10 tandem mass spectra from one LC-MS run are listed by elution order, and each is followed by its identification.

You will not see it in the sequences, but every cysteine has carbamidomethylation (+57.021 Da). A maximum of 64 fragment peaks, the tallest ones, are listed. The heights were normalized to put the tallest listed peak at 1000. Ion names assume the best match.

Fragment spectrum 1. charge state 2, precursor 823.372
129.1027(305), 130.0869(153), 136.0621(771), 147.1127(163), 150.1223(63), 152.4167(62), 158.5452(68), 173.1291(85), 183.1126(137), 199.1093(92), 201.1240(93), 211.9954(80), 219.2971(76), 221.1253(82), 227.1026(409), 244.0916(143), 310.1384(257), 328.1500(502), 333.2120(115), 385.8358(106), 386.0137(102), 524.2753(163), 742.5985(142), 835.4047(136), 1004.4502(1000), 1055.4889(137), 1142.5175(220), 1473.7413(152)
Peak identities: y1 at 147.11, y3 at 333.21, y7 at 835.40, y9 at 1055.49, y10 at 1142.52, b2 at 201.12, y1-H2O at 129.10, y1-NH3 at 130.09, b2-H2O at 183.11, a2 at 173.13
Leading candidate: ISSSESGYDNCISVK (high)
Modified residues: only the fixed ones | Theoretical neutral mass: 1644.7301 Da | Backbone bonds with an ion: 6 of 14 | Order not shown by the fragments: I1-S2, S3-E5, G7-Y8, D9-I12, S13-V14

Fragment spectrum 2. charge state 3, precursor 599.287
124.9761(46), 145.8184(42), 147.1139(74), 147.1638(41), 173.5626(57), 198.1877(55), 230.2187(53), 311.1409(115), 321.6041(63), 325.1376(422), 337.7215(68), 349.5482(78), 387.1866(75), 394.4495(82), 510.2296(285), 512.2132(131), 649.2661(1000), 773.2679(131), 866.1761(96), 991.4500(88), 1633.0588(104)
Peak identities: y1 at 147.11, b4 at 512.21, b5 at 649.27, b5^2 at 325.14, b9^2 at 510.23, y3-H2O at 387.19
Leading candidate: [Gln->pyro-Glu]-QREDHIAGEITSAEEK (high)
Modified residues: cyclisation to pyroglutamate on the N-terminus | Theoretical neutral mass: 1794.8384 Da | Backbone bonds with an ion: 4 of 15 | Order not shown by the fragments: Q1-D4, I6-E9, I10-E15

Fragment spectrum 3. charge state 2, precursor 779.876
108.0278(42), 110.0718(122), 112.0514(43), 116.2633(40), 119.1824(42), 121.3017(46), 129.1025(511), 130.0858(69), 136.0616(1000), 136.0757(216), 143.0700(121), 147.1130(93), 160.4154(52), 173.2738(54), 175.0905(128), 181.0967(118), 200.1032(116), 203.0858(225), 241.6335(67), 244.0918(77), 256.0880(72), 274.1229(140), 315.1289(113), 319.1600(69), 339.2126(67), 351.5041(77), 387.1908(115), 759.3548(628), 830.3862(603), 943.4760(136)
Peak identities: y1 at 147.11, y7 at 759.35, y8 at 830.39, y9 at 943.48, b2 at 203.09, b3 at 274.12, y1-H2O at 129.10, y1-NH3 at 130.09, y3-H2O at 387.19, a2 at 175.09, int AQ at 200.10, int QD at 244.09, int AQD at 315.13
Leading candidate: MAAQDVLAGPEAEEK (high)
Modified residues: none | Theoretical neutral mass: 1557.7345 Da | Backbone bonds with an ion: 6 of 14 | Order not shown by the fragments: M1-A2, Q4-V6, G9-E14

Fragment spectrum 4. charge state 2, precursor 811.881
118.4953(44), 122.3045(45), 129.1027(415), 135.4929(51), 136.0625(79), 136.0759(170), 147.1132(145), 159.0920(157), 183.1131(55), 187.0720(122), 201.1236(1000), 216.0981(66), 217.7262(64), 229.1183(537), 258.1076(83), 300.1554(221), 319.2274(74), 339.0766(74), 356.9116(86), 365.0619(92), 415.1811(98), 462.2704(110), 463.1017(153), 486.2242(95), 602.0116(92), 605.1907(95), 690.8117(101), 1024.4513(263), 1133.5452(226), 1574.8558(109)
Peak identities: y1 at 147.11, y9 at 1024.45, b2 at 229.12, b3 at 300.16, b4 at 415.18, b5 at 486.22, y1-H2O at 129.10, a2 at 201.12, int AD at 187.07, int ADA at 258.11, immonium Y at 136.08
Leading candidate: DIADAIEDQGYDVAK (high)
Modified residues: none | Theoretical neutral mass: 1621.7471 Da | Backbone bonds with an ion: 6 of 14 | Order not shown by the fragments: D1-I2, E7-A14

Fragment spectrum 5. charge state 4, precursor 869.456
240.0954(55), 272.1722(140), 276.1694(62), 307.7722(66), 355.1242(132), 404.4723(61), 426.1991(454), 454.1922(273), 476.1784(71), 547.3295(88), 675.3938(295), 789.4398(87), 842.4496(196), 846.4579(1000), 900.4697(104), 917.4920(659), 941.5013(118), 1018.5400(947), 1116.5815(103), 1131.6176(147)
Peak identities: y2 at 272.17, y4 at 547.33, y6 at 675.39, y7 at 789.44, y8 at 846.46, y9 at 917.49, y10 at 1018.54, y11 at 1131.62, b4 at 355.12, b5 at 454.19, b8 at 842.45, b9 at 941.50, y9-NH3 at 900.47, a5 at 426.20, int FK at 276.17
Leading candidate: [Gln->pyro-Glu]-QADGVFKLVTNEETHYSKTVIITAGNGAFKPR (high)
Modified residues: cyclisation to pyroglutamate on the N-terminus | Theoretical neutral mass: 3473.7943 Da | Backbone bonds with an ion: 12 of 31 | Order not shown by the fragments: Q1-G4, F6-L8, T10-I21, G27-A28, F29-K30, P31-R32

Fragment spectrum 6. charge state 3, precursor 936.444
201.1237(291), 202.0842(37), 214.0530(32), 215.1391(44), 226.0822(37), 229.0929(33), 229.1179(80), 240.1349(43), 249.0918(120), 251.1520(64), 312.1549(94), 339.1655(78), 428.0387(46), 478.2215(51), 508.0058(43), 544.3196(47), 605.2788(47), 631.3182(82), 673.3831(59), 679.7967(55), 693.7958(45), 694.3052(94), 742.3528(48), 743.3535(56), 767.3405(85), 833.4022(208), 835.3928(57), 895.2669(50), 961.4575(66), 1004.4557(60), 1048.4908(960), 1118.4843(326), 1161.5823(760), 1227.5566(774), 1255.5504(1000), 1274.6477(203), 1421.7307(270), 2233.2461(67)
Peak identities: y7 at 833.40, y8 at 961.46, y9 at 1048.49, y10 at 1161.58, y11 at 1274.65, y12 at 1421.73, b2 at 229.12, b6 at 742.35, b8 at 1004.46, b10 at 1118.48, b11 at 1255.55, b12^2 at 693.80, b13^2 at 767.34, b3-H2O at 312.15, a2 at 201.12, a11 at 1227.56, int IT at 215.14
Leading candidate: DITFHQFDGGHMFLLSQTEEVAER (high)
Modified residues: none | Theoretical neutral mass: 2806.3021 Da | Backbone bonds with an ion: 11 of 23 | Order not shown by the fragments: D1-I2, T3-Q6, F7-D8, T18-R24

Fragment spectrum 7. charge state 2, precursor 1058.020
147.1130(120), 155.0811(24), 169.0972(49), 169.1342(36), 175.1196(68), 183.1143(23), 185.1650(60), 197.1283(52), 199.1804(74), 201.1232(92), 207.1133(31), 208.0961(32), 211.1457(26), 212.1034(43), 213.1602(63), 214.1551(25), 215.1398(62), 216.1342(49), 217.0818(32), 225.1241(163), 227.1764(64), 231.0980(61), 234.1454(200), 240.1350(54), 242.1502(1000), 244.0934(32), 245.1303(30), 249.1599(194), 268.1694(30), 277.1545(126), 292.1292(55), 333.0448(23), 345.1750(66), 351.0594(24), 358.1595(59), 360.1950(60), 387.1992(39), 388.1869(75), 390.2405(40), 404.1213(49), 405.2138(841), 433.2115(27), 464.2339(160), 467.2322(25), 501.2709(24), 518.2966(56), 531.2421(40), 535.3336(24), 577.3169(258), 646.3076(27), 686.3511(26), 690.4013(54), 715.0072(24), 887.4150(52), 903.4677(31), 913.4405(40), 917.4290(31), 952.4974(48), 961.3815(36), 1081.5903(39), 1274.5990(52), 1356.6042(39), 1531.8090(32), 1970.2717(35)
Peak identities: y1 at 147.11, y2 at 234.15, y4 at 464.23, y5 at 577.32, y6 at 690.40, y8 at 952.50, b2 at 242.15, b3 at 405.21, b4 at 518.30, y2-H2O at 216.13, y3-H2O at 345.18, b2-NH3 at 225.12, b3-H2O at 387.20, b3-NH3 at 388.19, b4-NH3 at 501.27, a2 at 214.16, int LT-H2O at 197.13, int IL-CO at 199.18, int LT at 215.14, int ES at 217.08, int IL at 227.18, int TE at 231.10, int GAD at 244.09, int YI-CO at 249.16, int YI at 277.15, int QY at 292.13, int LED at 358.16, int YIL at 390.24, int DCGA at 404.12
Leading candidate: IQYILEDCGADFILTESK (very high)
Modified residues: only the fixed ones | Theoretical neutral mass: 2114.0242 Da | Backbone bonds with an ion: 9 of 17 | Order not shown by the fragments: I1-Q2, L5-A10, D11-F12, T15-E16

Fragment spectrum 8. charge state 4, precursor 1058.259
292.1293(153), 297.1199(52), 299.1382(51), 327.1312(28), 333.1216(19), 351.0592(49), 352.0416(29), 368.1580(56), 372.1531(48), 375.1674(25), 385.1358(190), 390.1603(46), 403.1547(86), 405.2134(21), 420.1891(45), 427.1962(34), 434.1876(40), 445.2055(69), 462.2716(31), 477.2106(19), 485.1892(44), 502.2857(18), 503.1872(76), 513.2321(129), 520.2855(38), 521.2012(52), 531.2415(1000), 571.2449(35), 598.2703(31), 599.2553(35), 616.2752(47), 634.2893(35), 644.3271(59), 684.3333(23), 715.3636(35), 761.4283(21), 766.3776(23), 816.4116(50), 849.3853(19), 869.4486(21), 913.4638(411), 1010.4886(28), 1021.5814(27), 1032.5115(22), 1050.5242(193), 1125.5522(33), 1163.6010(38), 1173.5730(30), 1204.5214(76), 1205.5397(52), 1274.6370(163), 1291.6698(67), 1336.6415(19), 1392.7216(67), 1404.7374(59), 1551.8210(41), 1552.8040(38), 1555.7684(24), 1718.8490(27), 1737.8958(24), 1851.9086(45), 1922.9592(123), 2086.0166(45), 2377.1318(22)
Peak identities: y4 at 434.19, y5 at 531.24, y6 at 644.33, y7 at 715.36, y8 at 816.41, y9 at 913.46, y10 at 1050.52, y11 at 1163.60, y12 at 1291.67, y13 at 1404.74, y14 at 1551.82, y16 at 1737.90, y16^2 at 869.45, y17 at 1851.91, y18 at 1922.96, y19 at 2086.02, y22 at 2377.13, y28^3 at 1032.51, b4 at 390.16, b5 at 521.20, b6 at 634.29, b8 at 849.39, y5-H2O at 513.23, y12-NH3 at 1274.64, b4-H2O at 372.15, b5-H2O at 503.19, b6-H2O at 616.28, b13-H2O at 1204.52, int YQ at 292.13, int NSM at 333.12, int PGDD at 385.14, int YQQ at 420.19, int YQQG at 477.21
Leading candidate: STNSMINTGSAASIVYQQGAYYANGEFIQIHPTAIPGDDK (very high)
Modified residues: none | Theoretical neutral mass: 4229.0012 Da | Backbone bonds with an ion: 21 of 39 | Order not shown by the fragments: S1-S4, N7-T8, G9-A12, S13-Q18, G19-Y21, G25-E26, G37-K40

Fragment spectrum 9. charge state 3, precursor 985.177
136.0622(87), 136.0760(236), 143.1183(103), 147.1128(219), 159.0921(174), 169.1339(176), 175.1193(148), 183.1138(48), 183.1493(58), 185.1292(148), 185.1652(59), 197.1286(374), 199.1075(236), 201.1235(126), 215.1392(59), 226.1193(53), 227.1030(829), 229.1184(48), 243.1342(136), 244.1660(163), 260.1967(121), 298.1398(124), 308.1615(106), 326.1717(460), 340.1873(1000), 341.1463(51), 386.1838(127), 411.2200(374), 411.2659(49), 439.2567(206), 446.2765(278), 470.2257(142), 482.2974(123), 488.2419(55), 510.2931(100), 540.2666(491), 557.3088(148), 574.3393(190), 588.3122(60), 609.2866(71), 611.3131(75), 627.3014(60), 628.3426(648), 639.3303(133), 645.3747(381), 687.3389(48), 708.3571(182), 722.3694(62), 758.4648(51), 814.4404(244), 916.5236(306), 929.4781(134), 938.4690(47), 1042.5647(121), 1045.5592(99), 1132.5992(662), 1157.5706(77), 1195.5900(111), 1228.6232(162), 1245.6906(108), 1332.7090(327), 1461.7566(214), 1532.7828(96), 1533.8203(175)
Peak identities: y1 at 175.12, y5 at 628.34, y7 at 814.44, y8 at 929.48, y9 at 1042.56, y10 at 1157.57, y11 at 1228.62, y5-NH3 at 611.31, a2 at 143.12
Leading candidate: AVEGNTALANKSVEELVADLDSVPENIR (high)
Modified residues: none | Theoretical neutral mass: 2952.5040 Da | Backbone bonds with an ion: 7 of 27 | Order not shown by the fragments: A1-V17, S22-V23, P24-I27

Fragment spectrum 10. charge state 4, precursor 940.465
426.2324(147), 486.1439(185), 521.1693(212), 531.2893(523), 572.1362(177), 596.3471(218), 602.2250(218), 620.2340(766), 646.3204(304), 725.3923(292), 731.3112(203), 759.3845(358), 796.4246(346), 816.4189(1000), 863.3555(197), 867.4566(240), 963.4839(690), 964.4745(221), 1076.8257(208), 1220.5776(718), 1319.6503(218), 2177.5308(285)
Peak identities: y4 at 531.29, y5 at 646.32, y6 at 759.38, y7 at 816.42, y8 at 963.48, y10 at 1220.58, y11 at 1319.65, b5 at 521.17, b6 at 620.23, b6-H2O at 602.23, int PAASV at 426.23
Leading candidate: SDSCAVPAASVVAEAAVAWEIANAVVEQFGLDQIDR (high)
Modified residues: only the fixed ones | Theoretical neutral mass: 3757.8258 Da | Backbone bonds with an ion: 9 of 35 | Order not shown by the fragments: S1-A5, P7-V25, E27-Q28, Q33-R36

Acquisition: The digesting enzyme was trypsin.